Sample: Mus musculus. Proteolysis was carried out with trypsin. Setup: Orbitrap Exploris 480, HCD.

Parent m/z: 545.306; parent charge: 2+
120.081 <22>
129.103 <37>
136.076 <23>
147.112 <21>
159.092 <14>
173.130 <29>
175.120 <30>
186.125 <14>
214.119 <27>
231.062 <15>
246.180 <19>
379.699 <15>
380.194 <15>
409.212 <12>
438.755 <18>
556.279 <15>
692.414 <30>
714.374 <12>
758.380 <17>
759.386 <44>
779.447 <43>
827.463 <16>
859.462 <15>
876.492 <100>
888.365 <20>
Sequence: VNPSGTVLFR - 99%
Modifications: none
Chemical formula: C49H80N14O14
Explained intensity: 53%
Bonds covered: 5 of 9
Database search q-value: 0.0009
Protein's organism: Mus musculus
Measured neutral mass: 1088.597 Da
Stretches of unproven order: V1-N2, G5-T6, V7-F9
Ions assigned: 175.12: y1+, 692.41: y6+, 779.45: y7+, 876.49: y8+, 438.76: y8++, 214.12: b2+, 556.28: b6+, 859.46: y8-NH3+, 380.19: b4-H2O+, 186.13: a2+, 120.08: immonium F